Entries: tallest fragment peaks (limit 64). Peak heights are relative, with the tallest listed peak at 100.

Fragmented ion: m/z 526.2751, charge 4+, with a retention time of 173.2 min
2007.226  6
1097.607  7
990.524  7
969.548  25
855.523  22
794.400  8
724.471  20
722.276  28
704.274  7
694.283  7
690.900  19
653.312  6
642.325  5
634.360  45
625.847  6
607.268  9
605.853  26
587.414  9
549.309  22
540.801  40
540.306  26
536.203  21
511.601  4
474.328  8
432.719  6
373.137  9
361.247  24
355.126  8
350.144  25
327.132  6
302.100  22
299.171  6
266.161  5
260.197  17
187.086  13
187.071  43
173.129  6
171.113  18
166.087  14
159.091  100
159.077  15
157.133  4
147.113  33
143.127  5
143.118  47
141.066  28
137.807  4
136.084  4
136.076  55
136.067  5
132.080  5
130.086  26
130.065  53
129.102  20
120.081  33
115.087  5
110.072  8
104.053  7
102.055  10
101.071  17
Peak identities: 147.113 y1; 260.197 y2; 361.247 y3; 474.328 y4; 587.414 y5; 724.471 y6; 855.523 y7; 969.548 y8; 1097.607 y9; 549.309 y9++; 605.853 y10++; 634.360 y11++; 690.900 y12++; 187.071 b2; 373.137 b4; 536.203 b5; 722.276 b6; 129.102 y1-H2O; 130.086 y1-NH3; 540.306 y9-H2O++; 540.801 y9-NH3++; 625.847 y11-NH3++; 355.126 b4-H2O; 704.274 b6-H2O; 159.077 a2; 694.283 a6; 143.118 internal LG-CO; 171.113 internal LG; 299.171 internal GLQ; 302.100 internal DGE; 101.071 Imm-Q; 102.055 Imm-E; 104.053 Imm-M; 110.072 Imm-H; 136.076 Imm-Y; 159.091 Imm-W
Candidate sequences: {"ADGEYWLGLQNMHLLTLK": 0.99}
PTMs: none; Chemical formula: C96H148N24O27S; Precursor error: +2.2 ppm; Intensity explained: 75%; Protein's organism: Homo sapiens; Order not shown by the fragments: A1-D2, G3-E4

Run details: Taxonomy: Homo sapiens. Sample details: material: prostate tissue, FFPE radical prostatectomy; extract: whole cell protein extract, FASP digest; method: super-SILAC spike-in, SAX fractionation, Q Exactive. Cleaved with trypsin. Frag. method: HCD.